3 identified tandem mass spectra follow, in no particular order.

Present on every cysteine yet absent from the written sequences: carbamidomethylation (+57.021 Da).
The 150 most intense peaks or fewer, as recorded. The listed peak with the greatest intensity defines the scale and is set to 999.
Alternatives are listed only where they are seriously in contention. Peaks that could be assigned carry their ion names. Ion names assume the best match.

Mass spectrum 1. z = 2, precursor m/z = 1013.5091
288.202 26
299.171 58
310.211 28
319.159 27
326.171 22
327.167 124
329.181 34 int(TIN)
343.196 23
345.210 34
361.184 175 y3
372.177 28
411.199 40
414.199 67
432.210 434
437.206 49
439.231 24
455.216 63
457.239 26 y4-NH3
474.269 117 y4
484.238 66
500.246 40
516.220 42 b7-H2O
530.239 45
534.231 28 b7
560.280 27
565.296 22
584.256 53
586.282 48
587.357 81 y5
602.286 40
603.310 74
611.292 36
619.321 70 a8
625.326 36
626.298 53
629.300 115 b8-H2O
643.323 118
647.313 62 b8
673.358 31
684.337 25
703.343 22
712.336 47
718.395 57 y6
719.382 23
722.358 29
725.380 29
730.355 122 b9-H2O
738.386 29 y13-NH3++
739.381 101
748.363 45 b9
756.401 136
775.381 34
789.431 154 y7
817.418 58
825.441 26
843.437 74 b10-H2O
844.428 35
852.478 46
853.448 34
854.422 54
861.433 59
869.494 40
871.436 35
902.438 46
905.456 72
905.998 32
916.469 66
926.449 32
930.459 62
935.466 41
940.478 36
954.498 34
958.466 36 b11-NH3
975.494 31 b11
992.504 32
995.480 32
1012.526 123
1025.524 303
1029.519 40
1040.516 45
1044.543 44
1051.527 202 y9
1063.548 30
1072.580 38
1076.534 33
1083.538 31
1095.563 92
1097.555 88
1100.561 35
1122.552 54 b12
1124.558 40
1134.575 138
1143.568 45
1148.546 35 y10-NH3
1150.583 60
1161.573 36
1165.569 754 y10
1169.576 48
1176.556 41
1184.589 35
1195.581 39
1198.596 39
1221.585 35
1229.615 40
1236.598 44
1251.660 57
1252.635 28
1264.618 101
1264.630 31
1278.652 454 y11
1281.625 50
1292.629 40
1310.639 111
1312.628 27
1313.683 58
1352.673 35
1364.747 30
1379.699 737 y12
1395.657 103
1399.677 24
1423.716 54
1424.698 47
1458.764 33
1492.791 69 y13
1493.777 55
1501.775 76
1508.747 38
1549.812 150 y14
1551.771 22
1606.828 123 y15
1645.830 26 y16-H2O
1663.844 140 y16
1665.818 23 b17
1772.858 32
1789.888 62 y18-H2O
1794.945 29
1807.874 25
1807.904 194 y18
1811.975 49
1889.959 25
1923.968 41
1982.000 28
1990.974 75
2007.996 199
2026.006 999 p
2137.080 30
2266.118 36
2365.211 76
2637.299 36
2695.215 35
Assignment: FAGSGGGLTINFDAMLLGER [secure, 99%]
Error: +2.3 ppm

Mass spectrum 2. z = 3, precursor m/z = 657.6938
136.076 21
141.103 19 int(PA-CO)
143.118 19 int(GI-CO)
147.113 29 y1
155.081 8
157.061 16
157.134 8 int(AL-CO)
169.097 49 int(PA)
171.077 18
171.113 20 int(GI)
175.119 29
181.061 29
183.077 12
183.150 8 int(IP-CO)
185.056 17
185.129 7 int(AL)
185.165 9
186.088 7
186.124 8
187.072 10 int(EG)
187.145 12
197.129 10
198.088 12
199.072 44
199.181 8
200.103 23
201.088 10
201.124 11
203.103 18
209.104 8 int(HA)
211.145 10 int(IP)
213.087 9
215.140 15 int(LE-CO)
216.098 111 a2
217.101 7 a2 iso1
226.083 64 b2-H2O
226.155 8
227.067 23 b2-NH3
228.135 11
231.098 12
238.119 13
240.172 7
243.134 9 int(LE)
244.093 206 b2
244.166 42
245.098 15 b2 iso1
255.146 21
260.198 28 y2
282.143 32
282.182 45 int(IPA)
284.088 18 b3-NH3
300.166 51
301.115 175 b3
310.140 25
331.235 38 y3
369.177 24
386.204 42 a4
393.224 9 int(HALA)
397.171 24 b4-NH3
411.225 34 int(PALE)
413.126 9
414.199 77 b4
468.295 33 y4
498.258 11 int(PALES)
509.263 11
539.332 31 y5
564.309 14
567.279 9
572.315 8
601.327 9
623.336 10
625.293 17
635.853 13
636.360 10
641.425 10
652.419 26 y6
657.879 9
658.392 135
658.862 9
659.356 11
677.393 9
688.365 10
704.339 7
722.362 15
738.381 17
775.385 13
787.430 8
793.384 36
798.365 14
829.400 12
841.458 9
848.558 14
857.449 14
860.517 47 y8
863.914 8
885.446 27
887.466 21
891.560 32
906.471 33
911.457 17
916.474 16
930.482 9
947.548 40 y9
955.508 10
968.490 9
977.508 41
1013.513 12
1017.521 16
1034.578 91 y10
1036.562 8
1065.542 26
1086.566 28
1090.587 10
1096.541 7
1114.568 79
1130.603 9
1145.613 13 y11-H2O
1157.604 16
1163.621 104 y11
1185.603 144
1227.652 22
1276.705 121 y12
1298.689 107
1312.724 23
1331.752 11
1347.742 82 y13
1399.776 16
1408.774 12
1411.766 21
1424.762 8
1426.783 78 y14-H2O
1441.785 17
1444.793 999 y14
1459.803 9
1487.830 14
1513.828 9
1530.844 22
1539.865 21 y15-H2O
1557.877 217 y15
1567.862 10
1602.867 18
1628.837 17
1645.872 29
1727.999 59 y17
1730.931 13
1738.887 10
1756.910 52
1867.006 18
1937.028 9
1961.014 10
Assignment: NEGIIPALESSHALAHALK [secure, 99%]
Error: +0.5 ppm

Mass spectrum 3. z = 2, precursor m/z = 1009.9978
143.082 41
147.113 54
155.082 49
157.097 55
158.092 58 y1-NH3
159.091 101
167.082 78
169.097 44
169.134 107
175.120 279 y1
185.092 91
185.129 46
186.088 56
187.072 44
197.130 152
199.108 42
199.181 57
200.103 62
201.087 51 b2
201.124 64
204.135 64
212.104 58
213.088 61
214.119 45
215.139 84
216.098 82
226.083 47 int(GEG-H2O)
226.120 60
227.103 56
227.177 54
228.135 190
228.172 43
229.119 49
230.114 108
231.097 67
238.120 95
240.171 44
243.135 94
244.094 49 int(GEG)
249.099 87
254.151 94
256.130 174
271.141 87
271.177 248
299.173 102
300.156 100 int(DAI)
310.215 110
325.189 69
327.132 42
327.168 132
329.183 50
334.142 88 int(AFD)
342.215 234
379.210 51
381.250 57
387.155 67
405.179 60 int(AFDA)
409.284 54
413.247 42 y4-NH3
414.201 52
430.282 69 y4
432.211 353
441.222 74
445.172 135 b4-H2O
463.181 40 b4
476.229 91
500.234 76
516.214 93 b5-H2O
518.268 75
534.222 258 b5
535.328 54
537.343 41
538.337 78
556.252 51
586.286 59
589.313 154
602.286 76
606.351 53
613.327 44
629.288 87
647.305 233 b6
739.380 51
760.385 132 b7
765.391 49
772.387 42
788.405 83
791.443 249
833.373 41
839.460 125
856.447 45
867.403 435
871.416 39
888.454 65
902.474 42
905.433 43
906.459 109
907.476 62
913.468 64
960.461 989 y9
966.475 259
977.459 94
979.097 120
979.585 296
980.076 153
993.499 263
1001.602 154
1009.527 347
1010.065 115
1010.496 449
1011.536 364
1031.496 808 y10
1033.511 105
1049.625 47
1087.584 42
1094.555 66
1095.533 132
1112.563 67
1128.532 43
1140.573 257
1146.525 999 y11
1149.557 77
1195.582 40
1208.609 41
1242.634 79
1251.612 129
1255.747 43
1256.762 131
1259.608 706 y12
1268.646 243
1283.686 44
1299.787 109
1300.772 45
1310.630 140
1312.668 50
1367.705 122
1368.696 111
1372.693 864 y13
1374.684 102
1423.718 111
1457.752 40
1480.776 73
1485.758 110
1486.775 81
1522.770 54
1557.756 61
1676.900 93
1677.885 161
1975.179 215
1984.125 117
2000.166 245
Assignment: EAFDAILLDAPCSGEGVVR [probable, 90%]
Error: +1.6 ppm

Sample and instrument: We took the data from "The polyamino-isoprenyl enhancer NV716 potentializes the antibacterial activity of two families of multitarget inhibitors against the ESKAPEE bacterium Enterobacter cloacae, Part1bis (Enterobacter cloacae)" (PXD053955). The sample is from Enterobacter cloacae. The digestion used trypsin. Acquisition was done on Q Exactive Plus. Fragments with a clear isotope pattern were recalculated as singly charged ions.